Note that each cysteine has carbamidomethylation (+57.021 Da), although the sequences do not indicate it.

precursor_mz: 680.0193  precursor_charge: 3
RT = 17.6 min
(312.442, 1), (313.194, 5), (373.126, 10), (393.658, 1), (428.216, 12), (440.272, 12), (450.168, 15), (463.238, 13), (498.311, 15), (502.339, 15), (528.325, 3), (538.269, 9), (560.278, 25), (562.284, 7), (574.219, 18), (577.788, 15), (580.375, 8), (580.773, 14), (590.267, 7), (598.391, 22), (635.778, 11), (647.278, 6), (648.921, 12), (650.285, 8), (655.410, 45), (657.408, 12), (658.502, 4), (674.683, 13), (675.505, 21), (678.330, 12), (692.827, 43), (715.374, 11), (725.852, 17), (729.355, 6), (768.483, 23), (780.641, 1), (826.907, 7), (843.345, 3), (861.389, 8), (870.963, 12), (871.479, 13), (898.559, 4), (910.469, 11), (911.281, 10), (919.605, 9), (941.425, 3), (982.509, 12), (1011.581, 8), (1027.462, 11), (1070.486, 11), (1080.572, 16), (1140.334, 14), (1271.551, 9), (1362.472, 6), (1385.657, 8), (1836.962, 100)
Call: SNPSKPSAEEDQLGPIIQK
Posterior probability: 0.90
Chemical formula: C87H144N24O32
Theoretical neutral mass: 2037.0378 Da
Precursor mass error: -0.9 ppm
Bond coverage: 5 of 18
Order not shown by the fragments: S1-N2, P3-E10, D11-Q12, P15-K19
Ions assigned:
ion	m/z
y17	1836.962
y6	655.410
y7	768.483
y5	598.391
y8-NH3(2+)	440.272
b12(2+)	635.778
y17-NH3(2+)	910.469
b10	1027.462
y9	1011.581

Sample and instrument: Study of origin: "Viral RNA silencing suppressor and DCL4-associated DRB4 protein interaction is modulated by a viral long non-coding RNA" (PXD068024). The sample was taken from Nicotiana benthamiana. Digest: trypsin.